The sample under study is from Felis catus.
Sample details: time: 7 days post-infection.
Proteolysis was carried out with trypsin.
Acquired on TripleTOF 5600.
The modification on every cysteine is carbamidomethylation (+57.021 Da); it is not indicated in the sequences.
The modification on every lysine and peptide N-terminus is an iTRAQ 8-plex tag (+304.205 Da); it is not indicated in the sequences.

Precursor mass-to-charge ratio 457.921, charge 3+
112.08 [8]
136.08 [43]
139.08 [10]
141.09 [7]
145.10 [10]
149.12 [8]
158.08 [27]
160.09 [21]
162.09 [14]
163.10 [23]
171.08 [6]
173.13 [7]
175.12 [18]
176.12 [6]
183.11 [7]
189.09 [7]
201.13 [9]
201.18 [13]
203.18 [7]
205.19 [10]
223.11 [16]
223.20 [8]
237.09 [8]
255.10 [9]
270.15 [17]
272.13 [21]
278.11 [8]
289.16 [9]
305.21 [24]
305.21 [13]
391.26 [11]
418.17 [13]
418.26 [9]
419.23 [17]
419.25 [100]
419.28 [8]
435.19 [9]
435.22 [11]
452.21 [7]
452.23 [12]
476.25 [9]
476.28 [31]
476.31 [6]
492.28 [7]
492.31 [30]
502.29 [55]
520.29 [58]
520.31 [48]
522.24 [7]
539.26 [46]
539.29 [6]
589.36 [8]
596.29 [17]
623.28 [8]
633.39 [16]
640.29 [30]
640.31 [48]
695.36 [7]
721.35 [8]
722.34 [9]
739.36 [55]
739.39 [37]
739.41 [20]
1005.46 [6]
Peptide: NTIVTSYNR
Reliability: 99%
Elemental formula: C52[13C]7H98N17[15N]O19; Calculated monoisotopic mass: 1370.7461 Da; Protein match: Aconitate hydratase, mitochondrial (ACO2, A0ABI8ADN6)
Ion assignments:
imm Y 136.08
y_1 175.12
y_2-NH3 272.13
internal-YN 278.11
y_2 289.16
tag ion 305.21
a_1 391.26
b_1 419.25
y_3-NH3 435.19
y_3 452.23
a_2 492.31
b_2-H2O 502.29
b_2 520.31
y_4-NH3 522.24
y_4 539.26
y_5-NH3 623.28
b_3 633.39
y_5 640.31
y_6-H2O 721.35
y_6-NH3 722.34
y_6 739.36